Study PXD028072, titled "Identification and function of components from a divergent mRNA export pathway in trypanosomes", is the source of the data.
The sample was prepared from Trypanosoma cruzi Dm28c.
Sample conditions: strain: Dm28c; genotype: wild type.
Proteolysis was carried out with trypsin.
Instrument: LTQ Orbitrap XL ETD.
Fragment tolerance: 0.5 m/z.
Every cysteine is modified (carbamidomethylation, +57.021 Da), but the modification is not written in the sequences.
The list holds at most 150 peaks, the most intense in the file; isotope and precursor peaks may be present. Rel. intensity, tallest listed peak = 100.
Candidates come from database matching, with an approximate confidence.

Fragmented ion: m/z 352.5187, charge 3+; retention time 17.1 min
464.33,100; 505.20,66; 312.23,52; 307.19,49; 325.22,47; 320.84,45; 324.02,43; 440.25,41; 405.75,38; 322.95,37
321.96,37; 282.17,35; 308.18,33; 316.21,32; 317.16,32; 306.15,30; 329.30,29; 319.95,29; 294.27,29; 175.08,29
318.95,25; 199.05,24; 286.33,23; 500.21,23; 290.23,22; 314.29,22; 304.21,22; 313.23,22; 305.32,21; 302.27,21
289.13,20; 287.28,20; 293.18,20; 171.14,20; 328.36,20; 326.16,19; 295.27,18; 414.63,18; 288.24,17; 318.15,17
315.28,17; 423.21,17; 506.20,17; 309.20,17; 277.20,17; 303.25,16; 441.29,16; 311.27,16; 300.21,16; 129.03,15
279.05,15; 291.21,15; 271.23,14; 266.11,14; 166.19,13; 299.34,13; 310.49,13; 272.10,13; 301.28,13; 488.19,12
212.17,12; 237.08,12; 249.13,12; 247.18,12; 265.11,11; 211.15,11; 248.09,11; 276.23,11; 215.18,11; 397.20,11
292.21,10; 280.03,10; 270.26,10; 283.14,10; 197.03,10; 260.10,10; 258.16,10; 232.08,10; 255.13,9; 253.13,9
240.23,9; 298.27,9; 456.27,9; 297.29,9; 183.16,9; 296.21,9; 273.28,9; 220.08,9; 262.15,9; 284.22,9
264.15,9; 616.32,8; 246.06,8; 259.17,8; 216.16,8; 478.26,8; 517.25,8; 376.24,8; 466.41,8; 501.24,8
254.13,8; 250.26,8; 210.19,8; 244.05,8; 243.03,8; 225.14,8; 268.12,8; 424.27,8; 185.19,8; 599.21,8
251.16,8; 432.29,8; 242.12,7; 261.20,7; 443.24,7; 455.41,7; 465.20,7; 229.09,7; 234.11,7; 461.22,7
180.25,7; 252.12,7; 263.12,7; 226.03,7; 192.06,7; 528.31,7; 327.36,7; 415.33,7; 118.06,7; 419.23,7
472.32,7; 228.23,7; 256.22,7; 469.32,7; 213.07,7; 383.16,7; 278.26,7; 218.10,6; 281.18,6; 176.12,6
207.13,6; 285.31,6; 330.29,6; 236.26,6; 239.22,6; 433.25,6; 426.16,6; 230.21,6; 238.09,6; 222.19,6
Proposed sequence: KVECVQHR (very strong)
Monoisotopic mass: 1054.5342 Da; Error: +0.1 ppm; Backbone bonds with an ion: 6 of 7; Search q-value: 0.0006; Protein's organism: Trypanosoma cruzi; Measured neutral mass: 1054.534 Da; Stretches of unproven order: E3-C4
Explained peaks:
y(1) 175.08
b(2) 228.23
y(2) 312.23
y(3) 440.25
y(7)++ 464.33
b(4) 517.25
b(5) 616.32